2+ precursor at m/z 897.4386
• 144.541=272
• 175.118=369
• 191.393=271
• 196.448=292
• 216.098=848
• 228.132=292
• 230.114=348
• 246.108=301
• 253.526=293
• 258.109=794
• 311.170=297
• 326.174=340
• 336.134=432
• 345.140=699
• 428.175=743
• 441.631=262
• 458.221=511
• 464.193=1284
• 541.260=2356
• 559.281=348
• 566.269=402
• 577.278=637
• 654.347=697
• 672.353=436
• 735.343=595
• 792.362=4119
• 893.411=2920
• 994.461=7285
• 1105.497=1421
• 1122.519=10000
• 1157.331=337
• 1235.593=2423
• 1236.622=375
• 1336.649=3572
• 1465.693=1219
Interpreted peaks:
  175.118 y1 +R
  464.193 y3 +Q[Deamidated]C[Carbamidomethyl]
  577.278 y4 +I
  735.343 y6 +SA
  792.362 y7 +G
  893.411 y8 +T
  994.461 y9 +T
  1122.519 y10 +Q
  1235.593 y11 +I
  1336.649 y12 +T
  1465.693 y13 +E
  458.221 b4
  672.353 b6 +TI
  1105.497 y10-NH3
  311.170 b3-H2O
  541.260 b5-H2O
  654.347 b6-H2O
  216.098 SQ internal
  230.114 QT internal
  246.108 TGS internal
  258.109 QE internal
  345.140 SQE internal
First choice: LSQETIQTTGSAIQ[Deamidated]C[Carbamidomethyl]R
Probability correct: 90%
Precursor mass error: +0.1 ppm | Share of listed intensity explained: 90% | Bonds covered: 11 of 15 | Observed mass: 1792.863 Da | Order not fixed by the main ion series: L1-Q3, S11-A12, Q14-C15

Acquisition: Sample from Caenorhabditis elegans. Proteins were proteolysed with trypsin. The data come from Q Exactive. The software merged each recognised isotope cluster into one peak at charge 1.